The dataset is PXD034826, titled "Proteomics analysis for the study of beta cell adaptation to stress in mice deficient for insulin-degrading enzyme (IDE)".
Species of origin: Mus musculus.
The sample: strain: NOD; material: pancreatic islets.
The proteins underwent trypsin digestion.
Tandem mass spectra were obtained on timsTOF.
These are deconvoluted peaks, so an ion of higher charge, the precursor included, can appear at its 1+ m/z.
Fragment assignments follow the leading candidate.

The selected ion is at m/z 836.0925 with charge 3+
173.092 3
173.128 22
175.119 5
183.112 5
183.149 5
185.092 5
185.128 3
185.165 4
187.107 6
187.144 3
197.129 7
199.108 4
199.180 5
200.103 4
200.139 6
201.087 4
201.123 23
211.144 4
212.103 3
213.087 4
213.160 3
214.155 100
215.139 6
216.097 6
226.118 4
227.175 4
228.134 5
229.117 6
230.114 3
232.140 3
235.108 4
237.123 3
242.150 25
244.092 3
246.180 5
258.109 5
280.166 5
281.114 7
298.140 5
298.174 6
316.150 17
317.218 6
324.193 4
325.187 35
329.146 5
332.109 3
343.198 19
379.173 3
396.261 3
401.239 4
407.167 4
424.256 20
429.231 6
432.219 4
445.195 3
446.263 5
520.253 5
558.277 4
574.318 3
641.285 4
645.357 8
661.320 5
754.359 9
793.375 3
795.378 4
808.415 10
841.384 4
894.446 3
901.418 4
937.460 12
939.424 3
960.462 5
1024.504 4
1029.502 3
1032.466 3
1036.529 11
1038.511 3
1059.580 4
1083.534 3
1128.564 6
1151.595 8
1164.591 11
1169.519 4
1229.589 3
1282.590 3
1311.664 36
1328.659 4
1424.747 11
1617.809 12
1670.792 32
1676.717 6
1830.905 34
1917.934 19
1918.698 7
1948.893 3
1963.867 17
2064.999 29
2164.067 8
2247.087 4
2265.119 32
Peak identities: [(246.180, "y2"), (317.218, "y3"), (446.263, "y4"), (574.318, "y5"), (645.357, "y6"), (808.415, "y7"), (937.460, "y8"), (1036.529, "y9"), (1164.591, "y10"), (1311.664, "y11"), (1424.747, "y12"), (1830.905, "y16"), (1917.934, "y17"), (2064.999, "y18"), (2164.067, "y19"), (2265.119, "y20"), (242.150, "b2"), (343.198, "b3"), (429.231, "y4-NH3"), (2247.087, "y20-H2O"), (325.187, "b3-H2O"), (424.256, "b4-H2O"), (214.155, "a2"), (173.092, "internal EA-CO"), (173.128, "internal TV-CO"), (183.112, "internal TV-H2O"), (185.092, "internal SP"), (187.144, "internal IT-CO"), (197.129, "internal IT-H2O"), (200.103, "internal AQ"), (200.139, "internal QV-CO"), (201.087, "internal EA"), (201.123, "internal TV"), (213.087, "internal PD"), (215.139, "internal IT"), (228.134, "internal QV"), (229.117, "internal VE"), (230.114, "internal QE-CO"), (235.108, "internal FS"), (258.109, "internal QE"), (329.146, "internal AQE"), (407.167, "internal PDGH"), (520.253, "internal PDGHL")]
Peptide candidates:
* [+57.0215]-AITVFSPDGHLFQVEYAQEAVK [more likely than not, 75%]
* something unlisted [less likely, 25%]
Observed mass: 2505.256 Da